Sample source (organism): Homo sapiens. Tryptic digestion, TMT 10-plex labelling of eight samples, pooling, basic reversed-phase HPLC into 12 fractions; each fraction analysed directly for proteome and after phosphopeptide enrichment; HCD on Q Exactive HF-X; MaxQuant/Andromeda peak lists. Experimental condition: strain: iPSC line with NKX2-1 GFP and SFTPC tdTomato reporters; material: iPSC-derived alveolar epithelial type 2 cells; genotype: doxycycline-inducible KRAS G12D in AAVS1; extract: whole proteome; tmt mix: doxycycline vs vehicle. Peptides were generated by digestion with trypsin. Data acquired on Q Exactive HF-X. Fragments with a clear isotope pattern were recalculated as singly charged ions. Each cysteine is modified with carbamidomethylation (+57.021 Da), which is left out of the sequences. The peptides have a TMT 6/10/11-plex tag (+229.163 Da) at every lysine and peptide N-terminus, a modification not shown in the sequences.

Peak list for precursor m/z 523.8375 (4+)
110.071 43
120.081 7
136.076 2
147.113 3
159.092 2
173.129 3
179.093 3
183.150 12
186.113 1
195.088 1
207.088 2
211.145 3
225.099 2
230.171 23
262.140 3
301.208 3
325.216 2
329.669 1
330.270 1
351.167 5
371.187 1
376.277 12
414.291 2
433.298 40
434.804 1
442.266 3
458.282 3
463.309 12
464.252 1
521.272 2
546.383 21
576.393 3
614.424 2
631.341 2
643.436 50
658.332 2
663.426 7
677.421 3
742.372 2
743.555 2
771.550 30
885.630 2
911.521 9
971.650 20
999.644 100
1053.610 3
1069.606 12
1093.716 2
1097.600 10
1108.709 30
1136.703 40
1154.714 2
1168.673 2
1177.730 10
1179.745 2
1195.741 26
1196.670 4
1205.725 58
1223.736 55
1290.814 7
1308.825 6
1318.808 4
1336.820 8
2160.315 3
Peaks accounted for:
  376.277 y(1) +K
  433.298 y(2) +G
  546.383 y(3) +L
  643.436 y(4) +P
  301.208 b(1) +A
  414.291 b(2) +L
  771.550 b(3) +K
  434.804 b(4)^2 +P
  999.644 b(5) +M
  1136.703 b(6) +H
  1223.736 b(7) +S
  1336.820 b(8) +L
  1205.725 b(7)-H2O
  1318.808 b(8)-H2O
  743.555 a(3)
  971.650 a(5)
  1108.709 a(6)
  1195.741 a(7)
  1308.825 a(8)
  183.150 int. IP-CO
  207.088 int. HS-H2O
  211.145 int. IP
  225.099 int. HS
  110.071 H immonium
  230.171 tag ion
ID: ALKPMHSLIPLGK
ID confidence: 99%
Molecular formula: C89[13C]12H173N20[15N]3O21S
Calculated monoisotopic mass: 2091.3211 Da
Intensity explained: 80%
Backbone bonds with an ion: 12 of 12
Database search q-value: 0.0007